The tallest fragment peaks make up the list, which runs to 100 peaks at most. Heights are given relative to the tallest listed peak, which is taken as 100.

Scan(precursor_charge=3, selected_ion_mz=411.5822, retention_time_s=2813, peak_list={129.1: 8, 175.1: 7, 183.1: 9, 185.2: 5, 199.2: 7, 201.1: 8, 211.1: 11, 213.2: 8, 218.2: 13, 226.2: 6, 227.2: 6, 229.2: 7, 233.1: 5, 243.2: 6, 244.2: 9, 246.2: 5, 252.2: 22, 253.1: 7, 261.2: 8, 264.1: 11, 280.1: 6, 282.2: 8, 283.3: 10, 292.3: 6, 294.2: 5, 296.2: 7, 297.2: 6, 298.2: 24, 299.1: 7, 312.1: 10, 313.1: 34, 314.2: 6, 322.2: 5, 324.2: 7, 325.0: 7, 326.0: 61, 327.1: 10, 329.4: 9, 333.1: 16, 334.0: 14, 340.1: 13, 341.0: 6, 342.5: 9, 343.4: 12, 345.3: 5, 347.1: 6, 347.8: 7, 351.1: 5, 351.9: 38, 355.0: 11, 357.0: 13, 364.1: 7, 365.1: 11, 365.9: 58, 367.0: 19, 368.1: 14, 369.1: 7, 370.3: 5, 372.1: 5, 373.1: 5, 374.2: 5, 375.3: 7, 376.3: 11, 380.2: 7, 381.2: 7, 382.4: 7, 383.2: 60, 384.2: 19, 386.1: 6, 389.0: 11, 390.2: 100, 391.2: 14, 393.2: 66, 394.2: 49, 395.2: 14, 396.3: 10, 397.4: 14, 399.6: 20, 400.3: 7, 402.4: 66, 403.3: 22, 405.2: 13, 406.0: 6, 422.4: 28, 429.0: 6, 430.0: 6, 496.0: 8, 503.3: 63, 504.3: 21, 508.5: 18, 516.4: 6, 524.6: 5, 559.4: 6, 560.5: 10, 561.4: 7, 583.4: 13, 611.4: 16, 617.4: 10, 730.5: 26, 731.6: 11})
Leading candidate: LYLIGLGLGDAK - 95%
PTMs: none; Theoretical neutral mass: 1231.7176 Da; Precursor error: +5.8 ppm; Bonds covered: 3 of 11; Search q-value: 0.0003; Measured neutral mass: 1231.725 Da; Residues whose order the peaks leave open: Y2-G9, A11-K12
Ion assignments: {"y1-H2O+": 129.1, "y2+": 218.2, "y5++ or b4++": 252.2, "y3+": 333.1, "y8++ or b7++": 365.9, "y4+ or b3+": 390.2, "y9++ or b8++": 422.4, "y5+ or b4+": 503.3, "b10++": 508.5, "y11++": 560.5, "b7+ or y8+": 730.5}

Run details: Sample conditions: run type: standard; material: synthetic tryptic peptide pool. Spectra were acquired by CID fragmentation; the instrument was Orbitrap Fusion ETD. The fragment scans are low resolution (about ±0.5 m/z). Origin: chemical peptide synthesis.